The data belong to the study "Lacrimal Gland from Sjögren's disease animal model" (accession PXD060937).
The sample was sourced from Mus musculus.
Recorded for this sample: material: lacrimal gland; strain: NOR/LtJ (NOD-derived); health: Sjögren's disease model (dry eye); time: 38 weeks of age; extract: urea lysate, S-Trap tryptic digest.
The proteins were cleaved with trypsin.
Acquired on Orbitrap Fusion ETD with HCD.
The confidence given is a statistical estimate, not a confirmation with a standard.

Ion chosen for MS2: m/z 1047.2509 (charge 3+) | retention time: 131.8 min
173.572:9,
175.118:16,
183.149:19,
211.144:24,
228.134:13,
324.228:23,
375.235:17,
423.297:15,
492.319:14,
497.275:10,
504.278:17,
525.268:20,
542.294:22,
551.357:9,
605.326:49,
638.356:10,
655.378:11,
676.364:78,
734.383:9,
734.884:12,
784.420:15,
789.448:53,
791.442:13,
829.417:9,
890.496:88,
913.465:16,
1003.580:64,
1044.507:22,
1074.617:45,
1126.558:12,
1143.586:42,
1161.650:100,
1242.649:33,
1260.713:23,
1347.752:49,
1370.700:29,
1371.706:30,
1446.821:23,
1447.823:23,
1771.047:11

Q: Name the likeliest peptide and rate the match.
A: GGISNILEEMVVQPLLVSVSALTLATETVR
Match confidence: very high

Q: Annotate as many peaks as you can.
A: y1 (175.12), y3 (375.24), y4 (504.28), y5 (605.33), y6 (676.36), y7 (789.45), y8 (890.50), y9 (1003.58), y10 (1074.62), y11 (1161.65), y12 (1260.71), y13 (1347.75), y14 (1446.82), b3 (228.13), b6 (542.29), b7 (655.38), b8 (784.42), b9 (913.47), b10 (1044.51), b12 (1242.65), b13 (1370.70), b6-NH3 (525.27), b7-NH3 (638.36), internal PL-CO (183.15), internal PL (211.14), internal PLL (324.23), internal PLLV (423.30), b13 isotope (1371.71), y14 isotope (1447.82)

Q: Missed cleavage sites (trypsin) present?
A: Missed cleavages: none.

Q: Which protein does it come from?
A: T-complex protein 1 subunit delta (Cct4, P80315), residues 498 to 527.

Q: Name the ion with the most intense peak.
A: The annotation at m/z 1161.650 is y11, which stands for the last 11 residues (SALTLATETVR), charge 1+.

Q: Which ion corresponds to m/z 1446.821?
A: The ion at m/z 1446.821 is y14, corresponding to the last 14 residues (VSVSALTLATETVR), charge 1+.